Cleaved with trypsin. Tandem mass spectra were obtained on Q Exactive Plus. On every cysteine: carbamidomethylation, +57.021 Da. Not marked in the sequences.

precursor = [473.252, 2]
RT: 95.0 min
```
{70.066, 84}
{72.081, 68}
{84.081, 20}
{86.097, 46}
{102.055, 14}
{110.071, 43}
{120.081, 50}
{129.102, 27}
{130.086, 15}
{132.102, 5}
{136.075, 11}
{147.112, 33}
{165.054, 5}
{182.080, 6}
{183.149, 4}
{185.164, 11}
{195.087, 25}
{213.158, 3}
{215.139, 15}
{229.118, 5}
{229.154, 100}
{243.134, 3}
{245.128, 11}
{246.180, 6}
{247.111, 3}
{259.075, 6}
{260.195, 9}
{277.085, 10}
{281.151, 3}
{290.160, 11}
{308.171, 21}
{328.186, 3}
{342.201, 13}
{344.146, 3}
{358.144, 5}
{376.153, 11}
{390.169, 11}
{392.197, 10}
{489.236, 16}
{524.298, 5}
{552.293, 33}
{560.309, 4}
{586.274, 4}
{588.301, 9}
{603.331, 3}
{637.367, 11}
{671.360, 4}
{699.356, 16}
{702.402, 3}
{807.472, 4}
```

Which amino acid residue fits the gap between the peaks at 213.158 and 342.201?
The interval measures 129.043 and matches glutamate (E), residue mass 129.043.

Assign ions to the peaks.
132.10 is y1 +L; 229.15 is y2 +P; 213.16 is b2 +VL; 342.20 is b3 +E; 489.24 is b4 +M[Oxidation]; 588.30 is b5 +V; 185.16 is a2; 560.31 is a5; 215.14 is internal LE-CO; 229.12 is internal VE; 243.13 is internal LE; 247.11 is internal M[Oxidation]V; 259.08 is internal EM[Oxidation]-H2O; 277.09 is internal EM[Oxidation]; 358.14 is internal EM[Oxidation]V-H2O; 376.15 is internal EM[Oxidation]V; 390.17 is internal LEM[Oxidation]; 70.07 is imm. P; 72.08 is imm. V; 86.10 is imm. L/I; 102.06 is imm. E

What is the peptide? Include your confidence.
{"VLEM[Oxidation]VEPL": "confident"}

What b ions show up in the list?
b2, b3, b4 and b5.

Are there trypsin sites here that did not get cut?
Count: 0.